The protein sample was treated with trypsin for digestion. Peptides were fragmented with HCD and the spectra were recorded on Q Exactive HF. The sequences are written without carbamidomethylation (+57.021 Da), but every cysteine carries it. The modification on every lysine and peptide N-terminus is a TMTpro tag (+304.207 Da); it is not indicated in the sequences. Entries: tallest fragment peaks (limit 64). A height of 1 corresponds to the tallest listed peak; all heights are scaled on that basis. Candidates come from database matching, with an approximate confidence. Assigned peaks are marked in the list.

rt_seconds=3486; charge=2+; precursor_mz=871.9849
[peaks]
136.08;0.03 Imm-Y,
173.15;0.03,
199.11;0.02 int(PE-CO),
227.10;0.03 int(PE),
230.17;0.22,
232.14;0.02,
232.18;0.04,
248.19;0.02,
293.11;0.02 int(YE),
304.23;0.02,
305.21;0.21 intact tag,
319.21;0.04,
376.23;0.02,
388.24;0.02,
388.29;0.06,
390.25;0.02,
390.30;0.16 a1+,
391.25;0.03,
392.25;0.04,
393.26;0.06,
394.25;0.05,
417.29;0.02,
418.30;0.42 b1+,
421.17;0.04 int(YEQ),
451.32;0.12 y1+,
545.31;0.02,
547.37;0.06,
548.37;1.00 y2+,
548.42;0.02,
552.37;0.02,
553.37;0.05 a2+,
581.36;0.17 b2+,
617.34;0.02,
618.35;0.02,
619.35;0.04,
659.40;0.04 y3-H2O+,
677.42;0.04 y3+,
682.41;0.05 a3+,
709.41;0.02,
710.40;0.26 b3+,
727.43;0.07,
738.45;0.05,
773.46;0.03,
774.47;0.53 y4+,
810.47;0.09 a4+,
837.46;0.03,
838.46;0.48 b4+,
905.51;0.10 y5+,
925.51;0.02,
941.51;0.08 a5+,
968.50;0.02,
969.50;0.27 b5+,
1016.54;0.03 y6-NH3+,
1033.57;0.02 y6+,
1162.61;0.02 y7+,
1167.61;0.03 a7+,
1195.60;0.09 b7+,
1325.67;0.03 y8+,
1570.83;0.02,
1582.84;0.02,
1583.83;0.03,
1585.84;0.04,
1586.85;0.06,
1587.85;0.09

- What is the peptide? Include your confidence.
  LYEQMPEPK, probability 99%

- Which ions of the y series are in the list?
  y1, y2, y3, y4, y5, y6, y7 and y8.

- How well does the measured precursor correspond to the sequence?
  Error in ppm: -1.0 (calculated m/z 871.9858).